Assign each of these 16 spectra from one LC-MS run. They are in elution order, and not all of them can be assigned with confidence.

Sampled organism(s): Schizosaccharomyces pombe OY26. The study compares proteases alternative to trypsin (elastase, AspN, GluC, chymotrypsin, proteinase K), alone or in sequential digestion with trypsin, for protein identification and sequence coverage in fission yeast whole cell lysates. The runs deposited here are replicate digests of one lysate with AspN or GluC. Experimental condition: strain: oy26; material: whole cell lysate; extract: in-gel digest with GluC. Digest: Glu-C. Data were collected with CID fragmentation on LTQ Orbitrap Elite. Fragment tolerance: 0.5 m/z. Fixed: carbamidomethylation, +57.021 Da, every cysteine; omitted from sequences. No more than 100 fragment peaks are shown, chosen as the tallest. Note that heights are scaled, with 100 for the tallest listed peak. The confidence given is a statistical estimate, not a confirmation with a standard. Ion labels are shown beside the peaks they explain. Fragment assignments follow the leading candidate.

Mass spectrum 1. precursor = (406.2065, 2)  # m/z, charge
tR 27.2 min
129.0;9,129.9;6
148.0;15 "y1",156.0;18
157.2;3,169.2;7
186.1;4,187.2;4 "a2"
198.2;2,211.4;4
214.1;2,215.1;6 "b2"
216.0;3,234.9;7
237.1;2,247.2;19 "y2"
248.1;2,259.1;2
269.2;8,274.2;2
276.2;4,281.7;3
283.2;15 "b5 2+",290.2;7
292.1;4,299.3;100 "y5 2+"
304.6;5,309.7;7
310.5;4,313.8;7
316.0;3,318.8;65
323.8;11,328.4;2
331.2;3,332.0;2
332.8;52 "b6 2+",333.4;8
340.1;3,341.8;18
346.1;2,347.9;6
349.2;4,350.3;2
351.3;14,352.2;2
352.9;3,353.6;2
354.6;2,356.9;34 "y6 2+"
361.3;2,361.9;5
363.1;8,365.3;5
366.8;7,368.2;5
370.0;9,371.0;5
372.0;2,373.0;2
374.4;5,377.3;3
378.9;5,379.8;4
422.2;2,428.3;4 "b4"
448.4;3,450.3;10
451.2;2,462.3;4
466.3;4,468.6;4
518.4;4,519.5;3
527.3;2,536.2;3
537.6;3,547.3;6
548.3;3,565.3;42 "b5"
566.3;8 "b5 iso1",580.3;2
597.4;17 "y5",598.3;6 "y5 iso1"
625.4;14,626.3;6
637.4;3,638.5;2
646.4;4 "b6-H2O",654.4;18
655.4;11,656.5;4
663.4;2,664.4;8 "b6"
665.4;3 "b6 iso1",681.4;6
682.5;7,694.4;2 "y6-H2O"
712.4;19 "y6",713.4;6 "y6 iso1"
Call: VDGRHVE
P(correct): 80%

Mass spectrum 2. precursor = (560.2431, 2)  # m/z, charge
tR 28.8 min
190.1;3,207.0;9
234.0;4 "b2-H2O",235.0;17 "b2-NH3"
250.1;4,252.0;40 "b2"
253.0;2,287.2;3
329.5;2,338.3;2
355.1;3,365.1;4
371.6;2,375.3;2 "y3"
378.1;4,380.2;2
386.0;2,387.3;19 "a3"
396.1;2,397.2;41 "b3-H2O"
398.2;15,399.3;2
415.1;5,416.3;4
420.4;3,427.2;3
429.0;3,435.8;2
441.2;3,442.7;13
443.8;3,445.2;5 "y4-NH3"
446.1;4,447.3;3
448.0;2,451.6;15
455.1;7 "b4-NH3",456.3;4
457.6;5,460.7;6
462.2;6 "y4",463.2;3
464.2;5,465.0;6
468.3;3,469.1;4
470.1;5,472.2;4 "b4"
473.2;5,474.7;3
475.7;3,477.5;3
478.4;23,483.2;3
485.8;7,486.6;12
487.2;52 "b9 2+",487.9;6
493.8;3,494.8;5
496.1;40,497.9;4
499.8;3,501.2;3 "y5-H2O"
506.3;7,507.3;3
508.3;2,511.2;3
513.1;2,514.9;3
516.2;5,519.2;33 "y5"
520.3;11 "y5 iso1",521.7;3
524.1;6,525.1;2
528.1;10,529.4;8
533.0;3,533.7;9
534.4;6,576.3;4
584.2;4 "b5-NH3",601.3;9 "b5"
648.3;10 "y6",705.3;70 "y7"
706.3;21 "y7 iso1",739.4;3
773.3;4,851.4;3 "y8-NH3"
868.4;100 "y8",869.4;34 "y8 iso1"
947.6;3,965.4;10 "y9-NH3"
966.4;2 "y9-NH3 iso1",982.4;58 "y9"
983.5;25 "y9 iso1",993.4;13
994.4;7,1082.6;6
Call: HNYGEGSARE
P(correct): 99%
PTMs: none
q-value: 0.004
Protein match: Aconitase-ribosomal protein bL21m fusion protein (aco2, Q9P7D4)
Protein positions: 673-682

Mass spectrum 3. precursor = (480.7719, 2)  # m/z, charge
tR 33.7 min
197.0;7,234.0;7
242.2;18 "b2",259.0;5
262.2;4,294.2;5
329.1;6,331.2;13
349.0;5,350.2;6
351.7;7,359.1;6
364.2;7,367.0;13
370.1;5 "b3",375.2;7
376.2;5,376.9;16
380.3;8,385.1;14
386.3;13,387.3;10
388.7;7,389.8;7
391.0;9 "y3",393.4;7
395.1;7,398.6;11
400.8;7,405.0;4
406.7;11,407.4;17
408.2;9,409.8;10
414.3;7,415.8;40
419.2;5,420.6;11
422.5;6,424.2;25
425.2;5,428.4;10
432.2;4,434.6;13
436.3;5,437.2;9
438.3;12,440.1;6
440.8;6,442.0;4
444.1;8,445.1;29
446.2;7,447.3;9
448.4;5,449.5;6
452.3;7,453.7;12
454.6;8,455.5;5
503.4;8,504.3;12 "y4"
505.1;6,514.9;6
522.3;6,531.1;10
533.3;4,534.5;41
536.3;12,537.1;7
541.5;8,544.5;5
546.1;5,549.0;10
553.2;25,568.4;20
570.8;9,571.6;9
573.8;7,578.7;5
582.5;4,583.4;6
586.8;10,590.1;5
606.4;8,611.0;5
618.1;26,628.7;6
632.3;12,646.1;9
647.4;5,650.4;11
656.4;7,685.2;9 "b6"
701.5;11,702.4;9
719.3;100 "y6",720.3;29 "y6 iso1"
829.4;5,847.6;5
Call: KIQSIDKE
P(correct): 70%
Close rivals: IKSQEDLK (confidence 10%)
More than one peptide fits the precursor and some of the fragments.

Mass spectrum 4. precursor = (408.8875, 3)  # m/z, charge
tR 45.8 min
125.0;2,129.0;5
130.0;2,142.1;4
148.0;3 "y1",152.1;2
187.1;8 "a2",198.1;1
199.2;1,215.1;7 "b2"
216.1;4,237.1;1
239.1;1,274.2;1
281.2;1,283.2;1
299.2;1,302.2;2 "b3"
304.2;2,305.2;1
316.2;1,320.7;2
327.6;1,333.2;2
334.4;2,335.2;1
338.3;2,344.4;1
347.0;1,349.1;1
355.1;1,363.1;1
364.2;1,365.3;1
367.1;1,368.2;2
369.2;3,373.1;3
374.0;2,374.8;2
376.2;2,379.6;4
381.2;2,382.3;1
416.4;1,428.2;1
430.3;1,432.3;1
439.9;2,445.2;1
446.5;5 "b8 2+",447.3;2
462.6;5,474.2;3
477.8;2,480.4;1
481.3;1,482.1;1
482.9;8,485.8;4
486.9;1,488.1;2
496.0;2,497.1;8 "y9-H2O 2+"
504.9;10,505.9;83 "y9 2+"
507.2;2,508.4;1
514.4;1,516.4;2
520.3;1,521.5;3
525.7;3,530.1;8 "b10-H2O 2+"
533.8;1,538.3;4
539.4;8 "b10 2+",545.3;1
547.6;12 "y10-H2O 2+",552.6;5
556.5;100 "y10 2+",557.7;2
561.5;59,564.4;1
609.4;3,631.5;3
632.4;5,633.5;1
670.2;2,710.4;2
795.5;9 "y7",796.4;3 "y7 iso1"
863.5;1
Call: LTSKYGKLGEE
P(correct): 95%
PTMs: none
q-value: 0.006
Protein match: Sporulation-specific protein 15 (spo15, Q10411)
Protein positions: 1100-1110

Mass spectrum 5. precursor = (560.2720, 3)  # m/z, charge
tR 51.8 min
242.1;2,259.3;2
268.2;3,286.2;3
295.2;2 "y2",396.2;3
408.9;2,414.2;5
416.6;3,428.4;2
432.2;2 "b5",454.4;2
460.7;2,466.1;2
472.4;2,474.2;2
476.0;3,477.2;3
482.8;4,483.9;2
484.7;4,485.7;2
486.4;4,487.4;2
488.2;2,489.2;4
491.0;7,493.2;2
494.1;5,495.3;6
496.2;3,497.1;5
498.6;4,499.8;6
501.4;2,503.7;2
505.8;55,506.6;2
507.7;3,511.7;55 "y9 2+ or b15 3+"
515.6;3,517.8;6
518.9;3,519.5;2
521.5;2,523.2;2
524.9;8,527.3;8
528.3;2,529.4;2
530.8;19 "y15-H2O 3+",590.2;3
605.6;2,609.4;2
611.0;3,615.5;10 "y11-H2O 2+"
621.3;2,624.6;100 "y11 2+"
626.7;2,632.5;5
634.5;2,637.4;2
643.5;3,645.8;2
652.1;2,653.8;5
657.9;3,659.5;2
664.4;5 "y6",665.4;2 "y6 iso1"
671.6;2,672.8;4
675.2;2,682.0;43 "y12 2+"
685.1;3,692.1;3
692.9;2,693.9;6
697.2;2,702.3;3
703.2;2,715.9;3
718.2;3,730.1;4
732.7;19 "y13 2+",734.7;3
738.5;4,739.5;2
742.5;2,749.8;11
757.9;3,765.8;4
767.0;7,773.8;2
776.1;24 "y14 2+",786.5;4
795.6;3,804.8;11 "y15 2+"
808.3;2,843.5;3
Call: AGSTDPETQKARAAFE
P(correct): 95%
PTMs: none
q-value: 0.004
Protein match: Hsp90 co-chaperone Cdc37 (cdc37, O94740)
Protein positions: 389-404

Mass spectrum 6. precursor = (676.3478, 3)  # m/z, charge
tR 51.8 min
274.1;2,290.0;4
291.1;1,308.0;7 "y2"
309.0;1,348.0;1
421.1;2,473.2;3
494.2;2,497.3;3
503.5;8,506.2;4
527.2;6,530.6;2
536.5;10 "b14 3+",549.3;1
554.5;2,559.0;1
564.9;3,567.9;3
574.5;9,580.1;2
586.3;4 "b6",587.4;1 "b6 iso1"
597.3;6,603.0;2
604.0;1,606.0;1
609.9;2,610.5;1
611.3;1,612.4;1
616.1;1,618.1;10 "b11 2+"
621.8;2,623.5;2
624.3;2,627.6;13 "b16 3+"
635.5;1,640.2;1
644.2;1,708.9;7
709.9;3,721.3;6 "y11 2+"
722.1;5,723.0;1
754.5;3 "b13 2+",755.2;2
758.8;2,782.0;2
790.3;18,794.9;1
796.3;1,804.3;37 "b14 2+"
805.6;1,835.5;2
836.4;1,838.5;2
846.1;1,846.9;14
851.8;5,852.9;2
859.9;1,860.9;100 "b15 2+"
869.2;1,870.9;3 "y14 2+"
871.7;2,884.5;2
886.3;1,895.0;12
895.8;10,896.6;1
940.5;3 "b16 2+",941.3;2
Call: ASKALDRRQAHLCVLCE
P(correct): 98%
PTMs: only the fixed ones
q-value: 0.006

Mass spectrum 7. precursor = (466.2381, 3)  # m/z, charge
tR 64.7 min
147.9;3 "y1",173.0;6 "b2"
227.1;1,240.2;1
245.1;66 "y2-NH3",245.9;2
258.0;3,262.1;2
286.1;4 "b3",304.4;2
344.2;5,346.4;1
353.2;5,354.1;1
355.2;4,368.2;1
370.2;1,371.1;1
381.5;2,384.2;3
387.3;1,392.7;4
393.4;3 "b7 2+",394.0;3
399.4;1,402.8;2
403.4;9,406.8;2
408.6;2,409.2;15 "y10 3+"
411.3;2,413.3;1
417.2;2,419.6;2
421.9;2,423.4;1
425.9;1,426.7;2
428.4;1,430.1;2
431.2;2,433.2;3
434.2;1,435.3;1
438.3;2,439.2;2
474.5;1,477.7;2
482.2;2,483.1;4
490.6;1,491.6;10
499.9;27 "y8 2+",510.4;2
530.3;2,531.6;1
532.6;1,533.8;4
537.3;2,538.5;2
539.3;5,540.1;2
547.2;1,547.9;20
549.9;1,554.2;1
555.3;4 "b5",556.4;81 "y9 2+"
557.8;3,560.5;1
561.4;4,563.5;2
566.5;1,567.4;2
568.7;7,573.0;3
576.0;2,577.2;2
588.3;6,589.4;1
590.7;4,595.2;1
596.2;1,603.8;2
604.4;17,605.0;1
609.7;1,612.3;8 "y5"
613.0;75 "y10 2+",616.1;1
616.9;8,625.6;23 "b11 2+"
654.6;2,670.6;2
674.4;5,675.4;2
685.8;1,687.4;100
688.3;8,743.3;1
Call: GDIIRVMNHVNE
P(correct): 98%
PTMs: none
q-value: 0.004
Protein match: Actin cytoskeleton-regulatory complex protein sla1 (sla1, O13736)
Protein positions: 845-856

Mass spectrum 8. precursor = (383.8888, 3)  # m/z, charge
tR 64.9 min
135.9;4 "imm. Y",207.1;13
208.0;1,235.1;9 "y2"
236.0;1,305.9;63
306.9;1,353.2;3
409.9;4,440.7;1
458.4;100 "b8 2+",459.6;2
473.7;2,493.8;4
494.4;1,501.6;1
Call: LLALKNVYSE
P(correct): 40%

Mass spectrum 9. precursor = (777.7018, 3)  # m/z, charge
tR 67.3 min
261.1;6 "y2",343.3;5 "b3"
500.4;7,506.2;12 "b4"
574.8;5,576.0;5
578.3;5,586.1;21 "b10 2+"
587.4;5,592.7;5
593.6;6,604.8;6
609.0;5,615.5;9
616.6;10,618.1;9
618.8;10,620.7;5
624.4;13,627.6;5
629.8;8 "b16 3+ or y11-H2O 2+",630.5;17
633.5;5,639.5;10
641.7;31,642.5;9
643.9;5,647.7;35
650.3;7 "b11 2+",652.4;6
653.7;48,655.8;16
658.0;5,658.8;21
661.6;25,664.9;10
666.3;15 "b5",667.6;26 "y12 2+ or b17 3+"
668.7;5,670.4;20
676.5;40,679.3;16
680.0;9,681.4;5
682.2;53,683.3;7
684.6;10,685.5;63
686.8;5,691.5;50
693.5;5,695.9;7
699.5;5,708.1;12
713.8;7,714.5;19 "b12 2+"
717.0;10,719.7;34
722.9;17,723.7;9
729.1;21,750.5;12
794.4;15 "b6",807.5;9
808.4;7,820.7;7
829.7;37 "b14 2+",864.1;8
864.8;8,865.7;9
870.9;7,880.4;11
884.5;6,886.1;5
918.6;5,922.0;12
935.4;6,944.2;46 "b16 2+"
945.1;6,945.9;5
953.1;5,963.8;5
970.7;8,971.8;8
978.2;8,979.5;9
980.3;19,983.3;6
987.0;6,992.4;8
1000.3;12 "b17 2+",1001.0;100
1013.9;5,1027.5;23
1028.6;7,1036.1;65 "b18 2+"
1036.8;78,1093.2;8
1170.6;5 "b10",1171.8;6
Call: RSVYCKGFGDEKDDTQIALE
P(correct): 98%
PTMs: only the fixed ones
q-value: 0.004
Protein match: La protein homolog (sla1, P87058)
Protein positions: 154-173

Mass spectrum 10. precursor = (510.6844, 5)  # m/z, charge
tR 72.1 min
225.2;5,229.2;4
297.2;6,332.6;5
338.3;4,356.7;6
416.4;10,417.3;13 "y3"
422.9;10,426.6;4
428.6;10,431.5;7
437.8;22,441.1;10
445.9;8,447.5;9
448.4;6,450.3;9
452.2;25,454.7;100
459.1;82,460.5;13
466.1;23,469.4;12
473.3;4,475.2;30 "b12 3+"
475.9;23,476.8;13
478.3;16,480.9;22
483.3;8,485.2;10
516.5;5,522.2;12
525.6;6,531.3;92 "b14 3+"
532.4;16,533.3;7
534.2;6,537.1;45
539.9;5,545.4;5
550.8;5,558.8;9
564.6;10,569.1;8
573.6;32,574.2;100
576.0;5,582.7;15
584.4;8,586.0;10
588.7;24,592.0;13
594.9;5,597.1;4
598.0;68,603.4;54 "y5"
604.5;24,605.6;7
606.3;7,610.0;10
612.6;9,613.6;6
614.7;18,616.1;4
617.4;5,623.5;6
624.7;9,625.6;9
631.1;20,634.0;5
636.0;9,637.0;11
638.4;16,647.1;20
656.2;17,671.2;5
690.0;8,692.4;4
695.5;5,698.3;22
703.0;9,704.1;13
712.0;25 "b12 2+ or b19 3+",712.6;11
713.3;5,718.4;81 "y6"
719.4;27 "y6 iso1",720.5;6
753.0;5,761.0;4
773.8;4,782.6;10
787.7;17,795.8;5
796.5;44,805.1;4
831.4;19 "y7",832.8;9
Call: RRFGSFSRTITIPAKIDADRIE
P(correct): 95%
PTMs: none
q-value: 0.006
Protein match: Heat shock protein 16 (hsp16, O14368)
Protein positions: 95-116

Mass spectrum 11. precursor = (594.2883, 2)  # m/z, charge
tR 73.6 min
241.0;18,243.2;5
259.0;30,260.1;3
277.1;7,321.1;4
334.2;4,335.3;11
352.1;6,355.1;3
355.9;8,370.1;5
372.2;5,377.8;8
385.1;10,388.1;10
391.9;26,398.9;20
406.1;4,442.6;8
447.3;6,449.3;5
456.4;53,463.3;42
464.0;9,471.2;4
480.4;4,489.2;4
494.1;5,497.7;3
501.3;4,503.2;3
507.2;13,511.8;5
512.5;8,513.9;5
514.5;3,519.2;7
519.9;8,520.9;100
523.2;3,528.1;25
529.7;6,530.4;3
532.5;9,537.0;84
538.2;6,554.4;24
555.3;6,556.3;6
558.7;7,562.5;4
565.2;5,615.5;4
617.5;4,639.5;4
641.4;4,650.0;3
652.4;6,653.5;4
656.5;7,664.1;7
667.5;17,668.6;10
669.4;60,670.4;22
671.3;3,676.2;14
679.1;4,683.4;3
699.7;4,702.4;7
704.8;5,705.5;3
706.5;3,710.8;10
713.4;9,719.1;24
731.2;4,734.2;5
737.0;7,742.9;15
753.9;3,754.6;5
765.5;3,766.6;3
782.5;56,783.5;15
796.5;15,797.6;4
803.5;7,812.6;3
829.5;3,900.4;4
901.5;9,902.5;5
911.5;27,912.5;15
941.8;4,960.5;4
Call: unknown

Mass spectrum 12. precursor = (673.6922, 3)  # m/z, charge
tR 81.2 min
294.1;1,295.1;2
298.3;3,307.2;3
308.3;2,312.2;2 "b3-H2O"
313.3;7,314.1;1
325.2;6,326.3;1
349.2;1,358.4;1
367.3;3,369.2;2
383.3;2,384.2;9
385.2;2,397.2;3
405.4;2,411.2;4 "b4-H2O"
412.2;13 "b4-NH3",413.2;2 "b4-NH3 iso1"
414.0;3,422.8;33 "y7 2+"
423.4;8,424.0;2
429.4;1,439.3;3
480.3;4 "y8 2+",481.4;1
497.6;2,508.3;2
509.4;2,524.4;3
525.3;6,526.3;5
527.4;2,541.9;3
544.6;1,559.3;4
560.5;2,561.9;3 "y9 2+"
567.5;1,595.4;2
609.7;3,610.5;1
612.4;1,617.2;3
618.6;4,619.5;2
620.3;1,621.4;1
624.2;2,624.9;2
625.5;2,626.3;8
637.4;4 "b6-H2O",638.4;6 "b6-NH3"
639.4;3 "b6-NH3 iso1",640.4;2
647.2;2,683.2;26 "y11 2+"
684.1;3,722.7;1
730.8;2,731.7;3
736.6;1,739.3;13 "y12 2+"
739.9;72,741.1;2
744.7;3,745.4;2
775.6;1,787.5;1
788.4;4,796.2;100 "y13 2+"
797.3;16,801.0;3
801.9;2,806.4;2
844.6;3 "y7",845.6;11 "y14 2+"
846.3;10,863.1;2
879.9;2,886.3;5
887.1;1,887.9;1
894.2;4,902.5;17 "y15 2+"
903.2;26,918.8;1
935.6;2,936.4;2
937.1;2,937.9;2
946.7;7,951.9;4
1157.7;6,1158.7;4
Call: QSNVLLNQYDARVRTLE
P(correct): 99%
PTMs: none
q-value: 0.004
Protein match: Endocytosis protein end4 (end4, Q9P6L5)
Protein positions: 440-456

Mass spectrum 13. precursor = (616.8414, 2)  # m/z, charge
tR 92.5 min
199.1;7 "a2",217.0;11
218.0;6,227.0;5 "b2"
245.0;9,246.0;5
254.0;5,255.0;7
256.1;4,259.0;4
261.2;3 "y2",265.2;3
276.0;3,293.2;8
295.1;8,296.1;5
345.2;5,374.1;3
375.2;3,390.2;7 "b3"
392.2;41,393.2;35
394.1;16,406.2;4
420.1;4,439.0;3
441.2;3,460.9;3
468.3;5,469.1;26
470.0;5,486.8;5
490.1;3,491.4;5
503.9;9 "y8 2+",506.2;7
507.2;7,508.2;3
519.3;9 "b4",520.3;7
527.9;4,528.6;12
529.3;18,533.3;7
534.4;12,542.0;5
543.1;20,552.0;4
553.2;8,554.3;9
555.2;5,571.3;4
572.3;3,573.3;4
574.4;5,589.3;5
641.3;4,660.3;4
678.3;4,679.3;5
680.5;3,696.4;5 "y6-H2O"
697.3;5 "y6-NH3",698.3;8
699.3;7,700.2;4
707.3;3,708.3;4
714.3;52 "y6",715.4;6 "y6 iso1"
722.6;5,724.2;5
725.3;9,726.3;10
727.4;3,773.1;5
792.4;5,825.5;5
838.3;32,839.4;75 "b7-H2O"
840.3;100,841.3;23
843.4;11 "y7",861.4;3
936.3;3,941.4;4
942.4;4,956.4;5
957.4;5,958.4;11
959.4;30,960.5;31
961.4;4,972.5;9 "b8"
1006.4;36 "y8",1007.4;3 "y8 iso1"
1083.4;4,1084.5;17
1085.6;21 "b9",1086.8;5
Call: ILYEPLKDLE
P(correct): 85%
PTMs: none
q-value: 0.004
Protein match: Uncharacterized protein C17C9.14 (SPAC17C9.14, Q10485)
Protein positions: 148-157

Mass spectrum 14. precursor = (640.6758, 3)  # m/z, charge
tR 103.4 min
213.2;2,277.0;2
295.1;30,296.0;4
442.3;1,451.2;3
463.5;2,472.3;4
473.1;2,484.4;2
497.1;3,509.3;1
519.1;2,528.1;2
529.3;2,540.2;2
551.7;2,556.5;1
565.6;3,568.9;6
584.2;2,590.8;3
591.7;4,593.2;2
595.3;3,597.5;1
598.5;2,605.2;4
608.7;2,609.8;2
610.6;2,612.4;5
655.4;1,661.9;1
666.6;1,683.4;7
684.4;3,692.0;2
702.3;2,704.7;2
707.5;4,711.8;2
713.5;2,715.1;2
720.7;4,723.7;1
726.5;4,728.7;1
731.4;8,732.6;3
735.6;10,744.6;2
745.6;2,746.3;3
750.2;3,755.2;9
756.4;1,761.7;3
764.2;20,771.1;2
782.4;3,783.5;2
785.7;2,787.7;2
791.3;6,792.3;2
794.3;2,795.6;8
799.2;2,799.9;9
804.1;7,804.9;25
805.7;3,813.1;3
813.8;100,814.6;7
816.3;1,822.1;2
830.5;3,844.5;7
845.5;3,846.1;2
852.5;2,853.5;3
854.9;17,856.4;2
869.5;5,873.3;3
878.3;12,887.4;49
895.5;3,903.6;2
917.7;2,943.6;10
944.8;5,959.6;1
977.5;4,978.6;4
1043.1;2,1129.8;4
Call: no peptide assigned

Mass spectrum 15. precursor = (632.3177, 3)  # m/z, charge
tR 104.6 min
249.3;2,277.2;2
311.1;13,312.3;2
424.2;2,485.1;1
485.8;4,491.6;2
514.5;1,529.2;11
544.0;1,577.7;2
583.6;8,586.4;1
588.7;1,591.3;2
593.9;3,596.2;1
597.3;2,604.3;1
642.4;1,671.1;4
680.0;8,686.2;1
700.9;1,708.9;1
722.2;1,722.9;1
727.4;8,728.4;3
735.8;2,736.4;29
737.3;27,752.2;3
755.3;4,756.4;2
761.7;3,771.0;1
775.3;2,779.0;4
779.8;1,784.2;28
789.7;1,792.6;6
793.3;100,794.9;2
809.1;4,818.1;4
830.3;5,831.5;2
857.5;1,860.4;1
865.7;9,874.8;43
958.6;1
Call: not identified

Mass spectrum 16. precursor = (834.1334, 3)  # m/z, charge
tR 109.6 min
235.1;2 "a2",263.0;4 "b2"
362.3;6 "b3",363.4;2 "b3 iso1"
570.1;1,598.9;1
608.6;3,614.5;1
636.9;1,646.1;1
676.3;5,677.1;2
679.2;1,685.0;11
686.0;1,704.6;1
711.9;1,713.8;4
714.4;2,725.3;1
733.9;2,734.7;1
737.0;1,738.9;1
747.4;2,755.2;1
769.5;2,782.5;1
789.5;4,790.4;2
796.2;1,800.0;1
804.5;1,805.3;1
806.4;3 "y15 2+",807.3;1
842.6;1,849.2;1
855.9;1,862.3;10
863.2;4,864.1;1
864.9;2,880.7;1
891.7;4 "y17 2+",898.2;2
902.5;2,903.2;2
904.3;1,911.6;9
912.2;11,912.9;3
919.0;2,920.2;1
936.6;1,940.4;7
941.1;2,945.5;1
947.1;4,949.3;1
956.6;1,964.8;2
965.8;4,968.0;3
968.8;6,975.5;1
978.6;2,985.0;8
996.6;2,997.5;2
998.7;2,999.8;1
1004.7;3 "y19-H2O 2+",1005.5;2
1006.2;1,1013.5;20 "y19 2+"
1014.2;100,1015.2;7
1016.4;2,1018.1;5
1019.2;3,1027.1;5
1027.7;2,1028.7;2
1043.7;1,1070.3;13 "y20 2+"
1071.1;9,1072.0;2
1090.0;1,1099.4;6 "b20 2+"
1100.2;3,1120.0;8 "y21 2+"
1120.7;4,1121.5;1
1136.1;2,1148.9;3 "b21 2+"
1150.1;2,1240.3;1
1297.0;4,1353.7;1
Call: DFVLPFGLAKVERPGKDITIVGE
P(correct): 90%
PTMs: none
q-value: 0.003
Protein match: Pyruvate dehydrogenase E1 component subunit beta, mitochondrial (pdb1, Q09171)
Protein positions: 225-247